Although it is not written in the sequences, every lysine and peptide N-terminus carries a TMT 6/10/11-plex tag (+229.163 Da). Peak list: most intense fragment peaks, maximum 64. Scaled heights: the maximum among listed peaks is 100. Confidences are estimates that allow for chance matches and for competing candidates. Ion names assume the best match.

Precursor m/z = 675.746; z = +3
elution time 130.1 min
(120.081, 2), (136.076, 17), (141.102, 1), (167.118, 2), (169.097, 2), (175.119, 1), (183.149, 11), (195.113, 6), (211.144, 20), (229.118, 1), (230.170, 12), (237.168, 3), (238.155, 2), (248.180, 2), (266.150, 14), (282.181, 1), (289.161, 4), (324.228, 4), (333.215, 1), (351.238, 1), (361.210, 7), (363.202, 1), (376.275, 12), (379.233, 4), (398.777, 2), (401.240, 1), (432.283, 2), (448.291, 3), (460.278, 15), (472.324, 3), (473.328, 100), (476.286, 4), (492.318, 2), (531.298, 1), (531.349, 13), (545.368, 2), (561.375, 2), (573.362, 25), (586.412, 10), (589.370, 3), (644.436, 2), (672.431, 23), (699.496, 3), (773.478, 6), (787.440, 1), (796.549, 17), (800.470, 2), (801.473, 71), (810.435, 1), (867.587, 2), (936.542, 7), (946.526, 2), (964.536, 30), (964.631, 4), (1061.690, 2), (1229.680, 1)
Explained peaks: 376.275 -> y1 +K; 473.328 -> y2 +P; 237.168 -> y2++; 586.412 -> y3 +I; 699.496 -> y4 +L; 796.549 -> y5 +P; 398.777 -> y5++; 867.587 -> y6 +A; 964.631 -> y7 +P; 1061.690 -> y8 +P; 531.349 -> y8++; 361.210 -> b1 +M; 460.278 -> b2 +V; 573.362 -> b3 +L; 672.431 -> b4 +V; 801.473 -> b5 +E; 964.536 -> b6 +Y; 1229.680 -> b9 +PPA; 946.526 -> b6-H2O; 333.215 -> a1; 432.283 -> a2; 545.368 -> a3; 644.436 -> a4; 773.478 -> a5; 936.542 -> a6; 141.102 -> internal PA-CO; 167.118 -> internal PP-CO; 169.097 -> internal PA; 183.149 -> internal PL-CO; 195.113 -> internal PP; 211.144 -> internal PL; 229.118 -> internal VE; 266.150 -> internal PPA; 282.181 -> internal APL; 324.228 -> internal PLI; 363.202 -> internal PPAP; 379.233 -> internal PAPL; 476.286 -> internal PPAPL; 492.318 -> internal PAPLI; 589.370 -> internal PPAPLI; 136.076 -> immonium Y; 230.170 -> whole tag
Ranking:
* MVLVEYPPAPLIPK, 0.99
Molecular formula: C92[13C]8H163N17[15N]2O22S
Theoretical neutral mass: 2024.2150 Da
Matched intensity: 95%
Bonds covered: 13 of 13
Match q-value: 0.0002
Protein match: Titin (sls, Q9I7U4)
Location: 14893-14906
Protein's organism: Drosophila melanogaster
Measured neutral mass: 2024.216 Da

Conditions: The sample analysed here came from Drosophila melanogaster. Proteolysis: trypsin. The instrument in this experiment was Orbitrap Fusion; ions were fragmented by HCD.